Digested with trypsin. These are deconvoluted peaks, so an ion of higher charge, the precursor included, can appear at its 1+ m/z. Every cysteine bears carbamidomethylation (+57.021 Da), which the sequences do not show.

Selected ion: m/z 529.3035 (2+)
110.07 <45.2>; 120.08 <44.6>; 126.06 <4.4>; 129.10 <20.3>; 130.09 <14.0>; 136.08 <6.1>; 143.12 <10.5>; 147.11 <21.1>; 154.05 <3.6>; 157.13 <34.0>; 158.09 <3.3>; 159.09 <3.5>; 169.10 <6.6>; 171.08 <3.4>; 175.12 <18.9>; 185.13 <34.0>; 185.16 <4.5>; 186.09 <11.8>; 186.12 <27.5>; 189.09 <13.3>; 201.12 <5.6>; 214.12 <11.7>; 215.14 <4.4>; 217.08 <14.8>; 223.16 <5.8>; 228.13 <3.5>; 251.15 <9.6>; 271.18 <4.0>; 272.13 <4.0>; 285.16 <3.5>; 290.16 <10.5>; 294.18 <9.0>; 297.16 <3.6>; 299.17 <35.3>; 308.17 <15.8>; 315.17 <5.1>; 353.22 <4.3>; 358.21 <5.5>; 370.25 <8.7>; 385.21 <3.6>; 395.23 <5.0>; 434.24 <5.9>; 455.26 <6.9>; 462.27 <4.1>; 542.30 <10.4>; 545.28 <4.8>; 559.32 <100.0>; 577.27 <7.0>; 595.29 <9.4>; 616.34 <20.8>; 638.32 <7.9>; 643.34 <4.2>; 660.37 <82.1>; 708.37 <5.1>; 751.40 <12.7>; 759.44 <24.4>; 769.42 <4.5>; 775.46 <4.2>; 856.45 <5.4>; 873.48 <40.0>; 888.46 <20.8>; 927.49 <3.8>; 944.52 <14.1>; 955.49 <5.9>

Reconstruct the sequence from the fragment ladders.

Precursor m/z 529.3035, charge 2+, neutral mass 1056.592 Da.

Reading the y ions from the C-terminus, with water plus a proton (19.018) as the start:
y1 175.12: +156.10 = R
y? 462.27: +287.15 = perhaps M + R (order unknown)
y? 559.32: +97.05 = P
y? 660.37: +101.05 = T
y? 759.44: +99.07 = V
y? 873.48: +114.04 = N
y? 944.52: +71.04 = A
Subtracting the last y ion from MH+: 113.08 = L/I

From the N-terminus, the b series, with one proton (1.007) as its origin:
b2 185.13: +184.12 = perhaps A + L/I (order unknown)
b3 299.17: +114.04 = N

Putting the steps together: LANVTP[287.15 Da]R. This is not a full sequence. I and L are not distinguished.

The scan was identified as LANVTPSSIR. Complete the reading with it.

287.15 = SSI (calculated 287.148)
The whole peptide comes to 1056.593 Da, against 1056.592 measured.

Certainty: 99%
Fragment matches: 157.13 a2+, 158.09 y1-NH3+, 175.12 y1+, 185.13 b2+, 186.09 int. AN, 186.12 int. NV-CO, 201.12 int. VT, 214.12 int. NV, 271.18 a3+, 285.16 int. ANV, 297.16 int. NVT-H2O, 299.17 b3+, 315.17 int. NVT, 358.21 y3-NH3+, 462.27 y4+, 542.30 y5-NH3+, 559.32 y5+, 643.34 y6-NH3+, 660.37 y6+, 759.44 y7+, 856.45 y8-NH3+, 873.48 y8+, 927.49 y9-NH3+, 944.52 y9+